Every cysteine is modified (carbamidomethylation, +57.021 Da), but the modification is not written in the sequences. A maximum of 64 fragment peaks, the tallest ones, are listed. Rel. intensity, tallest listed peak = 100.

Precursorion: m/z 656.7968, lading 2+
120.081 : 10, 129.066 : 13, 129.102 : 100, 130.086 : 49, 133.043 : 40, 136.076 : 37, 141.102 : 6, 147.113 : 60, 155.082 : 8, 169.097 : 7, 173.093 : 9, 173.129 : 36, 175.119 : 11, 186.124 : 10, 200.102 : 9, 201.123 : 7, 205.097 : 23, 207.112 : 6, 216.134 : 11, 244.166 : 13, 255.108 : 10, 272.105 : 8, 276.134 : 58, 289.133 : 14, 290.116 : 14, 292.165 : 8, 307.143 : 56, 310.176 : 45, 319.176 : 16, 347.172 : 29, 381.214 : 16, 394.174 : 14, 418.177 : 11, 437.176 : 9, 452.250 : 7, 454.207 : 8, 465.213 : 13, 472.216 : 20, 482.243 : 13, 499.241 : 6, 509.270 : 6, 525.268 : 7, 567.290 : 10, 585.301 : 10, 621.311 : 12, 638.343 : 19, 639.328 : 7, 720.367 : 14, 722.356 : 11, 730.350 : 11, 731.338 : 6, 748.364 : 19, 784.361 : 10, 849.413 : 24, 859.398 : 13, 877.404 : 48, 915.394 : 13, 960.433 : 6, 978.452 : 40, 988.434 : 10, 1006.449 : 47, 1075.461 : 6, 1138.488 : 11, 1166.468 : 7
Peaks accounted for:
147.11  y1 +K
307.14  y2 +C
499.24  y7++
472.22  b4
585.30  b5 +L
748.36  b6 +Y
877.40  b7 +E
1006.45  b8 +E
129.10  y1-H2O
130.09  y1-NH3
289.13  y2-H2O
290.12  y2-NH3
418.18  y3-H2O
454.21  b4-H2O
567.29  b5-H2O
730.35  b6-H2O
731.34  b6-NH3
859.40  b7-H2O
988.43  b8-H2O
173.09  a2
720.37  a6
849.41  a7
978.45  a8
133.04  immonium C(cam)
136.08  immonium Y
Suggested sequence: EADRLYEECK (confident, 99%)
PTMs: only the fixed ones | Mass error: +1.9 ppm | Matched intensity: 56% | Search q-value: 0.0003 | Protein match: Proline--tRNA ligase (proS, Q73KJ8) | Species: Treponema denticola | Observed mass: 1311.579 Da | Residues the ladder does not order: E1-D3

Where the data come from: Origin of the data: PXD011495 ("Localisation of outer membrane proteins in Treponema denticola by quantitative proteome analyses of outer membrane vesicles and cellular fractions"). organism=Treponema denticola ATCC 35405. Recorded for this sample: strain: ATCC 35405. Digestion protease: trypsin. Note that the data were acquired on Q Exactive with HCD fragmentation.